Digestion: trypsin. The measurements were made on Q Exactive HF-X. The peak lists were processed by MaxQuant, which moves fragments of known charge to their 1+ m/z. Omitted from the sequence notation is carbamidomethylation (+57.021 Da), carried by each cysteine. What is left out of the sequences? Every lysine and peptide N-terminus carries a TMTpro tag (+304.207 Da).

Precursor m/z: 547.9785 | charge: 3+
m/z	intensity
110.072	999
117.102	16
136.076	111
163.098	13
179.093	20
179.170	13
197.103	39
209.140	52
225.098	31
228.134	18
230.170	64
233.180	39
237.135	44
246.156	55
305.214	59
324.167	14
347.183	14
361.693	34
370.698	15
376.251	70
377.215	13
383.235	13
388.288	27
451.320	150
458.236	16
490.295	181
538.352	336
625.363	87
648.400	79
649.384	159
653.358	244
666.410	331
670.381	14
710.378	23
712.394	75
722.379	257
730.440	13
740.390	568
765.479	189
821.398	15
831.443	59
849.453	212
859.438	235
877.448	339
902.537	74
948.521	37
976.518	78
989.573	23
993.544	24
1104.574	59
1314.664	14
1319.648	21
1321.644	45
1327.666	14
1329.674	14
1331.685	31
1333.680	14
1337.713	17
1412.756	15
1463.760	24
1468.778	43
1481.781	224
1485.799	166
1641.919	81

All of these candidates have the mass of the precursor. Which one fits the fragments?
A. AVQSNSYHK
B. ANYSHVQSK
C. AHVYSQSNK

B
b and y ions matched in the spectrum: 2 for A, 13 for B and 2 for C.

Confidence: confident
Labelled peaks:
  110.072 immonium H
  136.076 immonium Y
  197.103 internal SH-CO
  209.140 internal HV-CO
  225.098 internal SH
  228.134 internal VQ
  237.135 internal HV
  305.214 tag ion
  324.167 internal SHV
  376.251 b1
  451.320 y1
  490.295 b2
  538.352 y2
  625.363 a3
  648.400 y3-H2O
  649.384 y3-NH3
  653.358 b3
  666.410 y3
  712.394 a4
  722.379 b4-H2O
  740.390 b4
  765.479 y4
  849.453 a5
  859.438 b5-H2O
  877.448 b5
  902.537 y5
  948.521 a6
  976.518 b6
  989.573 y6
  1104.574 b7
  1641.919 precursor